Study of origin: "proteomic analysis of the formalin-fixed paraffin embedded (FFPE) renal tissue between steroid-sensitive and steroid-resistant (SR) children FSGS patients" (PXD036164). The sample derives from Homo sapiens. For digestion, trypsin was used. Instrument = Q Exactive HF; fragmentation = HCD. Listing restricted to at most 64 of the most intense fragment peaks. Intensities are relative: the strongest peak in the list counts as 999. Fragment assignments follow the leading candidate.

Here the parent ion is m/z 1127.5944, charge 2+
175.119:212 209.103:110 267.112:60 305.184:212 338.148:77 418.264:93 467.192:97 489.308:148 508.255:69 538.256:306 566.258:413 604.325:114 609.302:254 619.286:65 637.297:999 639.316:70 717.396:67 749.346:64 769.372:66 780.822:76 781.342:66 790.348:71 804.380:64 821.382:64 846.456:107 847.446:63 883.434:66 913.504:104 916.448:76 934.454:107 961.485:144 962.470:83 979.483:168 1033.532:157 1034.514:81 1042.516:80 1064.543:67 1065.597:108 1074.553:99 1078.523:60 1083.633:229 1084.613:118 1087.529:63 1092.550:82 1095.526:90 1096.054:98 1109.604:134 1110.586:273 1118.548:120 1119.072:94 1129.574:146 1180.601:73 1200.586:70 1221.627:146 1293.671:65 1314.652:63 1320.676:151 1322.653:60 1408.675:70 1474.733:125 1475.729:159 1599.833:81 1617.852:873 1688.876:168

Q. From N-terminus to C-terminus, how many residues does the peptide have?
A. 21 amino acid residues.

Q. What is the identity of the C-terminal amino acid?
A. Lysine, written K.

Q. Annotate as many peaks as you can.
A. b6 at 637.297; y15 at 1617.852; b5 at 566.258; a6 at 609.302; y3 at 305.184; b10 at 1033.532; y5 at 489.308; y11 at 1221.627; y9 at 961.485; y6 at 604.325; internal HA at 209.103; b9 at 934.454; y8 at 846.456; y17++ at 913.504; y10 at 1074.553; prec-NH3++ at 1119.072; y4 at 418.264; y15-H2O at 1599.833; y19++ at 1042.516; b9-H2O at 916.448; b11 at 1180.601; b10-H2O++ at 508.255; y13++ at 717.396; b16++ at 883.434; b14++ at 769.372; b12 at 1293.671; b6-H2O at 619.286; b8 at 821.382

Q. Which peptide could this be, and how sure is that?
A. VAEEHAPSIVFIDEIDAIGTK
Confidence: almost certain, 99%

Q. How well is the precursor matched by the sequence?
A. Theory gives m/z 1127.5837; the error is then +9.5 ppm.

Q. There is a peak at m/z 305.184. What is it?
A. The peak at m/z 305.184 comes from y3, that is, the last 3 residues (GTK), charge 1+.

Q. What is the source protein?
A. 26S proteasome regulatory subunit 4 (PSMC1, P62191), residues 273 to 293.